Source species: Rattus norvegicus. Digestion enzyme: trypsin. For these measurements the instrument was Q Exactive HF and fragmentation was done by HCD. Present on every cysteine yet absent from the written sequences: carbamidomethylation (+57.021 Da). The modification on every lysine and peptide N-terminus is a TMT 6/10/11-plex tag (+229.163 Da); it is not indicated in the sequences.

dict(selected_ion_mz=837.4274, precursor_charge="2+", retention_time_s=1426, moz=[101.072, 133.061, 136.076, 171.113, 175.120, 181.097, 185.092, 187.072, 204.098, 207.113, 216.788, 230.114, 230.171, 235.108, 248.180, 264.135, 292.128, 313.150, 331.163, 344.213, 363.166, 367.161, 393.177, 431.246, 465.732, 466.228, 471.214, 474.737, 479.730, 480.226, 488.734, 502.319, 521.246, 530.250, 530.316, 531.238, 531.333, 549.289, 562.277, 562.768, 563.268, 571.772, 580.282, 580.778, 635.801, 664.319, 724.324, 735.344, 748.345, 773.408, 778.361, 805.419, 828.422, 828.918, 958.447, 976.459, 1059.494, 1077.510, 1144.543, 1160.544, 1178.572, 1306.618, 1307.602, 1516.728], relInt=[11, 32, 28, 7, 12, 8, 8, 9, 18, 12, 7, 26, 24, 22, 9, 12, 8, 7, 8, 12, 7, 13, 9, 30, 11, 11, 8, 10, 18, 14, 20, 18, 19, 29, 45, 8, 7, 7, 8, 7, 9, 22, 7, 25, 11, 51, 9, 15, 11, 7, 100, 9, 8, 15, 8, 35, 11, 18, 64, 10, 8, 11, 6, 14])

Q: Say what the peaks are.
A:
101.072	imm Q
175.120	y_1
230.171	whole tag
344.213	b_1
431.246	b_2
479.730	y_9-H2O²⁺
488.734	y_9²⁺
502.319	a_3
530.316	b_3
562.277	y_5
748.345	y_7
828.422	precursor-H2O²⁺
828.918	precursor-NH3²⁺
958.447	y_9-H2O
976.459	y_9
1144.543	y_11

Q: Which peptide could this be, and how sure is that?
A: NSVPAVEGEQAGMR [0.99]